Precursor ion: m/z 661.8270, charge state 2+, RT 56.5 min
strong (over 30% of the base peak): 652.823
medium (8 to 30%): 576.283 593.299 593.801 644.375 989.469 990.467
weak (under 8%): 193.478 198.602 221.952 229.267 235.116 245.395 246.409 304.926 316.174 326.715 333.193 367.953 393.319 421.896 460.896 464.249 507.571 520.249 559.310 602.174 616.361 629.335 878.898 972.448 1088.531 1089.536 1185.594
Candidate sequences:
  HPVADSSPAGAKW 99%
Modifications: none
Molecular formula: C59H87N17O18
Theoretical neutral mass: 1321.6415 Da
Share of listed intensity explained: 76%
Bonds covered: 6 of 12
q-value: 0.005
Protein match: BPTF-associated chromatin complex component 1 (BACC1, Q8IXM2)
Location: 30-42
Organism: Homo sapiens
Order taken from the database: A4-D5, P8-A11, K12-W13
Fragment annotation:
- 235.116: b2
- 316.174: b3-H2O
- 333.193: y2
- 520.249: b5
- 593.299: y12^2
- 593.801: y12^2+i
- 629.335: y6
- 652.823: precursor-H2O^2
- 972.448: b11-H2O
- 989.469: y10
- 990.467: b11
- 1088.531: y11
- 1089.536: y11+i
- 1185.594: y12

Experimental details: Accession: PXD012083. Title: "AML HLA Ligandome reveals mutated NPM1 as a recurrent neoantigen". The sample was prepared from Homo sapiens. Sample details: material: peripheral blood mononuclear cells; clinical group: acute myeloid leukemia; extract: HLA-bound peptides (immunoprecipitation). Take into account that no protease digestion was applied to these peptides. Fragmentation: CID.